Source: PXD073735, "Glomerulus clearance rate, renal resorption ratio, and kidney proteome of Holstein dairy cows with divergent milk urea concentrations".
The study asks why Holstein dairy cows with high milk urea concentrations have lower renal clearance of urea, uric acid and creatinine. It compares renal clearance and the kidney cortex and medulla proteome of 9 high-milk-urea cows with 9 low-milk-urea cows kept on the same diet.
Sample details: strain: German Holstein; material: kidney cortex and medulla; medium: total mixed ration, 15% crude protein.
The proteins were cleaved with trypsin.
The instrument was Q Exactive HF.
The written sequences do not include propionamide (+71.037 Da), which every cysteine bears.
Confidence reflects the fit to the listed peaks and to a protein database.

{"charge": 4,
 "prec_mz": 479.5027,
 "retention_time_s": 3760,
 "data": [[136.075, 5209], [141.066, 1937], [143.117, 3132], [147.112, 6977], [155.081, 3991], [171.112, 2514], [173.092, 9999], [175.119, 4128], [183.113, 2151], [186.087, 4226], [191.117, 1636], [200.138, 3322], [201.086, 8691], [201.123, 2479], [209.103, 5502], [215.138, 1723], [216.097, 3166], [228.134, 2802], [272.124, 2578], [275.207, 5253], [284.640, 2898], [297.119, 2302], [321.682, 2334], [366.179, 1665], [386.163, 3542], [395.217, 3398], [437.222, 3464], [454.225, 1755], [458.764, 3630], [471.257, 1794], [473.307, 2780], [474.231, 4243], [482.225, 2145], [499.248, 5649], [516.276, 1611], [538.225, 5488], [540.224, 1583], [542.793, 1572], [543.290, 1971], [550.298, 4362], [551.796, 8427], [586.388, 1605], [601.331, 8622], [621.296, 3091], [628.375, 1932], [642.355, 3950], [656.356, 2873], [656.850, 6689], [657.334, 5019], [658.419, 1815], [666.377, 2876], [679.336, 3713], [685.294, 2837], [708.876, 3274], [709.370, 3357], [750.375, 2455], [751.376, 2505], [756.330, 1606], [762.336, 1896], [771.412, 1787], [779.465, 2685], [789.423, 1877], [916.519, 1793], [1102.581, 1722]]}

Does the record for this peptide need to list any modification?
No, nothing to report.

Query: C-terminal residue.
Lysine, K.

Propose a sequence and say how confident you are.
AEANLSQVADHLDYIKK
Reliability: near certain
Other possibilities: none close

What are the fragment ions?
147.112 y(1), 275.207 y(2), 666.377 y(5), 779.465 y(6), 916.519 y(7), 458.764 y(7)++, 516.276 y(8)++, 1102.581 y(9), 551.796 y(9)++, 601.331 y(10)++, 708.876 y(12)++, 201.086 b(2), 272.124 b(3), 386.163 b(4), 499.248 b(5), 542.793 y(9)-H2O++, 543.290 y(9)-NH3++, 656.356 y(11)-H2O++, 656.850 y(11)-NH3++, 482.225 b(5)-NH3, 173.092 a(2), 471.257 a(5), 143.117 int(VA-CO), 171.112 int(VA), 183.113 int(LS-H2O), 186.087 int(AN), 200.138 int(NL-CO), 201.123 int(LS), 216.097 int(SQ), 228.134 int(NL), 136.075 immonium Y

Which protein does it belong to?
Dipeptidase 1 (DPEP1, Q3SZM7), residues 276 to 292.

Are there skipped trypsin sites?
Missed after K16; count 1.